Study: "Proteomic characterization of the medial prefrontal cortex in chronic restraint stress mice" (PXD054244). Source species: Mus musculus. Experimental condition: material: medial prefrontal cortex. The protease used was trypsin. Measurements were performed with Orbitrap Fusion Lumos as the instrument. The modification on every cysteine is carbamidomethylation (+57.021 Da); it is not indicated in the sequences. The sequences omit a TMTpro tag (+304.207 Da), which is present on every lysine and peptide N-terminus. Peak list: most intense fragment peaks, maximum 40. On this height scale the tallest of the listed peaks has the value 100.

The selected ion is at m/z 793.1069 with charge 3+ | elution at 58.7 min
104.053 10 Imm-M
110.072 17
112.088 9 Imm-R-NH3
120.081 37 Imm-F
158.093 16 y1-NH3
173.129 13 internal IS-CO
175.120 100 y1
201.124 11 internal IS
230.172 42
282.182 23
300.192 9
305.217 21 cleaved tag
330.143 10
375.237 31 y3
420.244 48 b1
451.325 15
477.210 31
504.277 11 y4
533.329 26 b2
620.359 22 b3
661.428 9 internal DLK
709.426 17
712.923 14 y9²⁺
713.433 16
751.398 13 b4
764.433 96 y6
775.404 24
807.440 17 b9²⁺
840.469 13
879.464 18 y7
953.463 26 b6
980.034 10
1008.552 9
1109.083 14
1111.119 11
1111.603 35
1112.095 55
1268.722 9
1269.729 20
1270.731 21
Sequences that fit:
#1 DISMSDLKDFLESIR, probability 99%
Chemical formula: C92[13C]14H175N21[15N]4O33S
Matched intensity: 58%
Bonds covered: 10 of 14
From protein: Exocyst complex component (Exoc6, A0A5F8MP92)
Protein positions: 201-215
Taxon: Mus musculus
Residues the ladder does not order: S5-D6, L7-K8, F10-L11, S13-I14